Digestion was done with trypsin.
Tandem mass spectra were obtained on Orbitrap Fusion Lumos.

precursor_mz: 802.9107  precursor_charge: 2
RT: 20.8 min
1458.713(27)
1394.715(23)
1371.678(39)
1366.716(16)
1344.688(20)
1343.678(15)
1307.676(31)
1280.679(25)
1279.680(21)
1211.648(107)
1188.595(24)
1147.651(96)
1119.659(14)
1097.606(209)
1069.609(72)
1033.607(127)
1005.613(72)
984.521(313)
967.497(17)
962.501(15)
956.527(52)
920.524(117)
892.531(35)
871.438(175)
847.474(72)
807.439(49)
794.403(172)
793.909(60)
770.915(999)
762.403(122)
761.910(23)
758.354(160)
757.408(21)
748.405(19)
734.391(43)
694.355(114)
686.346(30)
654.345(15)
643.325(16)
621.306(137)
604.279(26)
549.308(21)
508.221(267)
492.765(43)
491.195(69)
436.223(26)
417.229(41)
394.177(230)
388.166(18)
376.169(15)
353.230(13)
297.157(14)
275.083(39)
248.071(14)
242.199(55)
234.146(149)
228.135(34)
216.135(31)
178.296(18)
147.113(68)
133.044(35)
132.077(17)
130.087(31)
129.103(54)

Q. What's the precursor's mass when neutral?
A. Mass (neutral) 1603.807 Da, computed as (m/z − 1.00728) × 2.

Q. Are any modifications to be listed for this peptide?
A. Yes. The peptide carries the following: oxidation on M3 and carbamidomethylation on C11.

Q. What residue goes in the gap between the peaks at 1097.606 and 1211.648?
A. The residue matching the gap of 114.042 is asparagine (N), residue mass 114.043.

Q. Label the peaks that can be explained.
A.
* 770.915 = prec-CH4SO 2+
* 984.521 = b8
* 508.221 = y4
* 394.177 = y3
* 1097.606 = b9
* 871.438 = b7
* 794.403 = prec-NH3 2+
* 758.354 = b6
* 234.146 = y2
* 621.306 = y5
* 1033.607 = b9-CH4SO
* 920.524 = b8-CH4SO
* 694.355 = b6-CH4SO
* 1211.648 = b10
* 1147.651 = b10-CH4SO
* 1069.609 = a9
* 847.474 = y7
* 491.195 = y4-NH3
* 147.113 = y1
* 793.909 = prec-H2O 2+
* 242.199 = a2
* 129.103 = y1-H2O
* 956.527 = a8
* 807.439 = b7-CH4SO
* 492.765 = b8 2+
* 734.391 = y6
* 417.229 = b3
* 275.083 = internal-NC[Carbamidomethyl]
* 1371.678 = b11
* 133.044 = immonium C(cam)
* 228.135 = internal-IN
* 130.087 = y1-NH3
* 1307.676 = b11-CH4SO
* 216.135 = y2-H2O
* 686.346 = b11 2+
* 1458.713 = b12
* 604.279 = y5-NH3
* 436.223 = b7 2+
* 1188.595 = y10
* 1394.715 = b12-CH4SO
* 549.308 = b9 2+
* 1344.688 = a11 M+1
* 388.166 = internal-INC[Carbamidomethyl]
* 967.497 = b8-NH3
* 643.325 = b5
* 1343.678 = a11
* 962.501 = y8
* 376.169 = y3-H2O
* 248.071 = internal-C[Carbamidomethyl]S
* 353.230 = b3-CH4SO

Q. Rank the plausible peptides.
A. RIM[Oxidation]PEDIIINC[Carbamidomethyl]SK
Assignment confidence: 0.99
Runners-up: nothing close